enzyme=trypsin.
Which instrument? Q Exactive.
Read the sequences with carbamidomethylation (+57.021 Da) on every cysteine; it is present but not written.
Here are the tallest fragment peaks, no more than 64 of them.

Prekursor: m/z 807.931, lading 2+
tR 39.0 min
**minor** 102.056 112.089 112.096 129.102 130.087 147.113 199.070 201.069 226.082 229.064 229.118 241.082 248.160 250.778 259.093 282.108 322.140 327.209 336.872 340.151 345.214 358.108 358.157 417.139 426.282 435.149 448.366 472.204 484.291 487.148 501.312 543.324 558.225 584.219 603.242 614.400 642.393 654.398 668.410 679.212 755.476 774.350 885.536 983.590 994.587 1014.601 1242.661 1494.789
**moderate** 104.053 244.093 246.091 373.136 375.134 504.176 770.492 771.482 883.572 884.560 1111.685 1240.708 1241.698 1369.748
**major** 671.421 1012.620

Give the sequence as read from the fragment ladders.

The 2+ precursor ion, m/z 807.931, has neutral mass 1613.847 Da.

From the C-terminus, the y series, with water plus one proton (19.018) as its origin:
y1 147.113: +128.095 = K
y2 248.160: +101.047 = T
y3 345.214: +97.054 = P
y4 501.312: +156.098 = R
y5 614.400: +113.088 = L/I
y6 671.421: +57.021 = G
y7 770.492: +99.071 = V
y8 883.572: +113.080 = L/I
y9 1012.620: +129.048 = E
y10 1111.685: +99.065 = V
Step from the final y ion to the whole peptide (MH+): 503.17 = a gap, left open

b series (read from the N-terminus; start 1.007, a proton):
b2 246.091: +245.084 = a gap consistent with M + N
b3 375.134: +129.043 = E
b4 504.176: +129.042 = E
b5 603.242: +99.066 = V

Reading, N- to C-terminus: [gap 245.084]EEVELVGLRPTK (unresolved stretches are given as masses). Any L could be I.

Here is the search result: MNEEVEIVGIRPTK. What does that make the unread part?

MN weighs 245.083, for the gap of 245.084.
The peptide's calculated mass is 1613.845 Da.

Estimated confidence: 99%
Explained peaks:
| m/z | ion |
|---|---|
| 1012.620 | y9 |
| 671.421 | y6 |
| 770.492 | y7 |
| 246.091 | b2 |
| 1111.685 | y10 |
| 104.053 | imm(M) |
| 883.572 | y8 |
| 375.134 | b3 |
| 244.093 | int NE |
| 373.136 | int NEE |
| 504.176 | b4 |
| 229.064 | b2-NH3 |
| 345.214 | y3 |
| 259.093 | int EE |
| 487.148 | b4-NH3 |
| 501.312 | y4 |
| 358.108 | b3-NH3 |
| 229.118 | int EV |
| 426.282 | int VGIR |
| 614.400 | y5 |
| 102.056 | imm(E) |
| 226.082 | int NE-H2O |
| 484.291 | y4-NH3 |
| 472.204 | int NEEV |
| 112.089 | imm(R-NH3) |
| 147.113 | y1 |
| 248.160 | y2 |
| 129.102 | y1-H2O |
| 654.398 | y6-NH3 |
| 241.082 | int EE-H2O |
| 603.242 | b5 |
| 130.087 | y1-NH3 |